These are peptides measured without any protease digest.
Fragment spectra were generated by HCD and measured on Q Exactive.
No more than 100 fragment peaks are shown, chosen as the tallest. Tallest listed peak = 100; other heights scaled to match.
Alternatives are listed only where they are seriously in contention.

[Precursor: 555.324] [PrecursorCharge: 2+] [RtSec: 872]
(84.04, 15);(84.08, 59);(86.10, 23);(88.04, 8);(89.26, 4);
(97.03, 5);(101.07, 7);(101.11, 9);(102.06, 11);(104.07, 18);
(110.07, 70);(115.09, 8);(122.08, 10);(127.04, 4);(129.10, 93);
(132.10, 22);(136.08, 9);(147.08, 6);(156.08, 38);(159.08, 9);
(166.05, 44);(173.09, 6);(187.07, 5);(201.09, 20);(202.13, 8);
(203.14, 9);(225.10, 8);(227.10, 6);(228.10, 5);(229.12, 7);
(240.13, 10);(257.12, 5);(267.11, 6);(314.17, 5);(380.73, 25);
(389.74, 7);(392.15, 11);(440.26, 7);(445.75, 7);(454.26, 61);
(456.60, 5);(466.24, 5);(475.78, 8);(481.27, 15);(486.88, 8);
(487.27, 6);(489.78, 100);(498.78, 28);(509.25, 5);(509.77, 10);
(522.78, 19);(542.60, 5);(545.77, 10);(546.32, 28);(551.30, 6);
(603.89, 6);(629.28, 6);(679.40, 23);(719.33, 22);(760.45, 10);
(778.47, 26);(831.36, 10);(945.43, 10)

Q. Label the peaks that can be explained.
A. 84.04 immonium E-H2O; 84.08 immonium K-NH3; 86.10 immonium L/I; 101.11 a1; 102.06 immonium E; 110.07 immonium H; 132.10 y1; 173.09 int EA-CO; 201.09 int EA; 203.14 y2; 229.12 int VE; 240.13 b2-H2O; 314.17 y3-H2O; 380.73 b6-H2O(2+); 389.74 b6(2+); 445.75 b7-NH3(2+); 454.26 b7(2+); 481.27 b8-NH3(2+); 489.78 b8(2+); 546.32 precursor-H2O(2+); 551.30 b4; 679.40 b5; 760.45 b6-H2O; 778.47 b6

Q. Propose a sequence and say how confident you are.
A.
1. KERHKVEAL (prob. 0.98)

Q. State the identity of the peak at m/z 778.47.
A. The ion b6 gives the peak at m/z 778.47; it corresponds to the first 6 residues (KERHKV), charge 1+.

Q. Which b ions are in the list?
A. b4, b5, b6, b7 and b8.

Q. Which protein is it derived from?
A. Ubinuclein-1 (UBN1, Q9NPG3), residues 96 to 104.